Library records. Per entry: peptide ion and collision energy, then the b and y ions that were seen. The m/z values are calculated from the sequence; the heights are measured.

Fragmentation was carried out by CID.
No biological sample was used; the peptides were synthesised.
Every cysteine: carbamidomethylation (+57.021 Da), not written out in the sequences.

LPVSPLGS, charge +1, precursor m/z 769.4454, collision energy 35
276.155 <4> y3
310.213 <4> b3
373.208 <100> y4
397.245 <34> b4
460.240 <75> y5
494.297 <15> b5
559.309 <5> y6
607.381 <56> b6
656.361 <39> y7
664.403 <50> b7

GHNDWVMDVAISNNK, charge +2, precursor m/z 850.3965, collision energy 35
261.156 <3> y2
309.131 <6> b3
373.214 <1> y7^2
375.199 <7> y3
420.677 <2> b7^2
424.158 <24> b4
430.727 <1> y8^2
462.231 <82> y4
496.247 <1> y9^2
545.782 <2> y10^2
563.243 <1> b10^2
575.315 <36> y5
610.237 <37> b5
619.785 <2> b11^2
646.352 <61> y6
663.301 <2> b12^2
696.335 <1> y12^2
709.305 <65> b6
720.322 <9> b13^2
745.420 <48> y7
753.356 <3> y13^2
777.344 <15> b14^2
840.346 <23> b7
860.447 <33> y8
955.373 <38> b8
991.488 <100> y9
1054.441 <59> b9
1090.556 <73> y10
1125.478 <46> b10
1238.562 <95> b11
1276.635 <34> y11
1325.594 <12> b12
1391.662 <25> y12
1439.637 <5> b13
1505.705 <49> y13
1553.680 <3> b14

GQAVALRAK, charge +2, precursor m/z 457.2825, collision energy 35
147.113 <4> y1
186.087 <46> b2
218.150 <5> y2
244.171 <3> y4^2
257.124 <56> b3
279.690 <2> y5^2
329.224 <10> y6^2
356.193 <15> b4
364.742 <54> y7^2
374.251 <19> y3
384.230 <1> b8^2
427.230 <8> b5
428.772 <10> y8^2
487.335 <33> y4
540.314 <10> b6
558.372 <100> y5
657.441 <65> y6
696.415 <8> b7
728.478 <68> y7
767.452 <12> b8

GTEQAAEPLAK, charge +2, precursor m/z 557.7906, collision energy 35
218.150 <7> y2
288.119 <5> b3
331.234 <2> y3
414.235 <7> y8^2
416.178 <14> b4
428.287 <99> y4
478.756 <33> y9^2
487.215 <55> b5
529.280 <2> y10^2
628.366 <100> y6
687.294 <60> b7
699.404 <53> y7
827.462 <25> y8
897.431 <12> b9
956.505 <4> y9
968.468 <35> b10

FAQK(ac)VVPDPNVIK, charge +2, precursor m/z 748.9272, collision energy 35
260.197 <2> y2
347.171 <2> b3
517.277 <14> b4
570.361 <24> y5
616.345 <38> b5
619.332 <2> b11^2
639.874 <14> y11^2
675.393 <3> y12^2
685.388 <4> y6
715.414 <67> b6
782.441 <100> y7
812.466 <1> b7
881.509 <59> y8
927.493 <8> b8
980.578 <26> y9
1150.683 <8> y10
1237.658 <9> b11
1350.742 <6> b12